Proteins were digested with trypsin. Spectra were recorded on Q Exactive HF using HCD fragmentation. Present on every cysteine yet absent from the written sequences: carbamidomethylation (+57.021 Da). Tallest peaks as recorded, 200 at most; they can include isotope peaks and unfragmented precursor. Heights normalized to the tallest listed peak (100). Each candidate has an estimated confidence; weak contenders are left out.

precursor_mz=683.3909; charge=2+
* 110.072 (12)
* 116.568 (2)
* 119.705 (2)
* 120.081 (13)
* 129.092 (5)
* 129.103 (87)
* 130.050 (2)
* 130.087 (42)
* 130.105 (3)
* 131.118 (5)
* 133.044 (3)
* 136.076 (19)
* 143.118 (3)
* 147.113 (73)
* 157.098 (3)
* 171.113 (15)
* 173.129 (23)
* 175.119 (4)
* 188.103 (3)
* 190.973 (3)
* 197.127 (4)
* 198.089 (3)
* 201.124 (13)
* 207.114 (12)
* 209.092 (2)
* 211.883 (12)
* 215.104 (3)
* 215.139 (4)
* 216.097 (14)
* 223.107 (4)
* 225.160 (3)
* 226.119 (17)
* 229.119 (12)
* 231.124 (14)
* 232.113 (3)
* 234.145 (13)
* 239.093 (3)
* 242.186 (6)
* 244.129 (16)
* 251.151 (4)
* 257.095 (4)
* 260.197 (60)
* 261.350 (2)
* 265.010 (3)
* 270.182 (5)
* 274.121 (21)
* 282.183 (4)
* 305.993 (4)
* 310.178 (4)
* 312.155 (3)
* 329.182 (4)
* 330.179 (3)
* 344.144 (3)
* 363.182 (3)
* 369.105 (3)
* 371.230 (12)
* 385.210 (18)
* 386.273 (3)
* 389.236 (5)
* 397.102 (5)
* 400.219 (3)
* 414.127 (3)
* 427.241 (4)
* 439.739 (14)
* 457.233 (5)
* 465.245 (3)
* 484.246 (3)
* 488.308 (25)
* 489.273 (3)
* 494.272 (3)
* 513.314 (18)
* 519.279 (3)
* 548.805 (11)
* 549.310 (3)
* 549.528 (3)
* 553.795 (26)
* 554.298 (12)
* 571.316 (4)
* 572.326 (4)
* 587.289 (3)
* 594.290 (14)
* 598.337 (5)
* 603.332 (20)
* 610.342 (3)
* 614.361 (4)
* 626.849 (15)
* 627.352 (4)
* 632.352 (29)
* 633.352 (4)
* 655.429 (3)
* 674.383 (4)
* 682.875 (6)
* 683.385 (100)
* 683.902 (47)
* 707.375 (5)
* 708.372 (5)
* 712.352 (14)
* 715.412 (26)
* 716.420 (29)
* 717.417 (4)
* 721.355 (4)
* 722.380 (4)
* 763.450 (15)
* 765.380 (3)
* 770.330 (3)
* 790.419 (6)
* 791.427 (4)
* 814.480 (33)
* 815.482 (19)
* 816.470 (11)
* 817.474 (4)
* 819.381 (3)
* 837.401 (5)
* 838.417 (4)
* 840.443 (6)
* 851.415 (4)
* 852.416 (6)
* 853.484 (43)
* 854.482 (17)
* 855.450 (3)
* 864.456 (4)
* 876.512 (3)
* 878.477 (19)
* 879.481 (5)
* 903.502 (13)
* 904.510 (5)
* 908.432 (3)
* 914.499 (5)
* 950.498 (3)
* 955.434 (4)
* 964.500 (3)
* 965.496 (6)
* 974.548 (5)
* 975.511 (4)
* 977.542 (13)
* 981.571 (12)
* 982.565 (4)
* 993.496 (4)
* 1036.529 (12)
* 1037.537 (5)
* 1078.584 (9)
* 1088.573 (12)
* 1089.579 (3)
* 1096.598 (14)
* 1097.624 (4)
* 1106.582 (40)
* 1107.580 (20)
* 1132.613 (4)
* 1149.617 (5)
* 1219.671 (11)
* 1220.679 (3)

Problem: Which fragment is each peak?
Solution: 110.072 is imm(H), 129.103 is y1-H2O+, 130.087 is y1-NH3+, 130.105 is y1-H2O+ isotope, 143.118 is a2+, 147.113 is y1+, 157.098 is int(GV), 171.113 is b2+, 201.124 is int(ID-CO), 215.104 is int(VD), 229.119 is int(ID), 242.186 is a3+, 244.129 is int(DK), 251.151 is int(HI), 260.197 is y2+, 270.182 is b3+, 344.144 is int(DVE), 371.230 is y3-H2O+, 385.210 is b4+, 389.236 is y3+, 400.219 is int(GVDK), 427.241 is y7++, 439.739 is b8++, 457.233 is int(IDVE), 465.245 is int(HIDV), 488.308 is y4+, 489.273 is b9++, 494.272 is int(DKHI), 548.805 is y9++, 549.310 is y9++ isotope, 553.795 is b10++, 554.298 is b10++ isotope, 598.337 is y10++, 603.332 is y5+, 610.342 is b11++, 626.849 is y11++, 627.352 is y11++ isotope, 632.352 is b6-H2O+, 633.352 is b6-H2O+ isotope, 674.383 is prec-H2O++, 716.420 is y6+, 717.417 is y6+ isotope, 763.450 is b7+, 853.484 is y7+, 854.482 is y7+ isotope, 878.477 is b8+, 879.481 is b8+ isotope, 977.542 is b9+, 981.571 is y8+, 1078.584 is y9-H2O+, 1088.573 is b10-H2O+, 1089.579 is b10-H2O+ isotope, 1096.598 is y9+, 1106.582 is b10+, 1107.580 is b10+ isotope, 1219.671 is b11+, 1220.679 is b11+ isotope

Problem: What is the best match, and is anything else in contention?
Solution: {"LGVDKHIDVEIK": "firm, 99%"}

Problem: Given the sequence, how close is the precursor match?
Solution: Compared with the calculated m/z (683.3905), the error amounts to +0.6 ppm.

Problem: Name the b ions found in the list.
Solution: b2, b3, b4, b7, b8, b9, b10 and b11.